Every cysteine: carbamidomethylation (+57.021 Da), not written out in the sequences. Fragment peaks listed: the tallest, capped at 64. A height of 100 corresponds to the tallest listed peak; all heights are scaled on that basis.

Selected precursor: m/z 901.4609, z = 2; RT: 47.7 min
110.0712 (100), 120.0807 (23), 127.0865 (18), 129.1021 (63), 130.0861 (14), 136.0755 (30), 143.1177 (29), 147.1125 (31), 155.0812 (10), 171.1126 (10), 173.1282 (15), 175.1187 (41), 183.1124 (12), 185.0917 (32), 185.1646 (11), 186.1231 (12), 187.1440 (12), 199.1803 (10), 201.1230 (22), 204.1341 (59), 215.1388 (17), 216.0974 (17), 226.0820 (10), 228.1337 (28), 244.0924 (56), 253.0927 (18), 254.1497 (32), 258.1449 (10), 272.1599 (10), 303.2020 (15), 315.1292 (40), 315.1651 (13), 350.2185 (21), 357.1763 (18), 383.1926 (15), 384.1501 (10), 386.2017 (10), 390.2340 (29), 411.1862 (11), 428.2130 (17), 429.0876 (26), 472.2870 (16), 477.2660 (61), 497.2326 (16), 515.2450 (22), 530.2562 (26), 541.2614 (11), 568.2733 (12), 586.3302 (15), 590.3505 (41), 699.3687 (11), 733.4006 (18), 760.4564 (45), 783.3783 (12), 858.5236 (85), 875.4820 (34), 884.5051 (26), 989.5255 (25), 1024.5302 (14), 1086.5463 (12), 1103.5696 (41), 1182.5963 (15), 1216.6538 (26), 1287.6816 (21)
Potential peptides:
1. ASINEALNNN[+0.9840]GILSSVGK 90%
Modified residues: deamidation on N10; Share of listed intensity explained: 46%; Backbone bonds with an ion: 14 of 17; Neutral mass: 1800.907 Da; Stretches of unproven order: A1-I3, G11-I12
Fragment assignments:
* 129.10 = y1-18
* 477.27 = y5
* 204.13 = y2
* 760.46 = y8
* 1103.57 = y11
* 590.35 = y6
* 315.13 = int(NEA)
* 875.48 = y9
* 254.15 = b3-18
* 147.11 = y1
* 390.23 = y4
* 1216.65 = y12
* 989.53 = y10
* 515.25 = b5
* 1287.68 = y13
* 357.18 = int(INE)
* 428.21 = int(INEA)
* 497.23 = b5-18
* 303.20 = y3
* 130.09 = y1-17
* 315.17 = int(SIN)
* 568.27 = b6-18
* 186.12 = y2-18
* 1086.55 = y11-17
* 699.37 = b7
* 272.16 = b3
* 386.20 = b4

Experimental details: Sample from Homo sapiens. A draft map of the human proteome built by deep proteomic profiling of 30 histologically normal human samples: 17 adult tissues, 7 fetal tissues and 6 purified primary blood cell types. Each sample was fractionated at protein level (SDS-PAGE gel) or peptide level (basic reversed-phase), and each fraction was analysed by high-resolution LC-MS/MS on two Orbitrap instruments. Recorded for this sample: clinical group: histologically normal; time: adult; material: adrenal gland; extract: SDS-PAGE gel protein fractionation; method: gel fractionation, LTQ Orbitrap Velos; fraction: 25. Note that fragmentation was by HCD.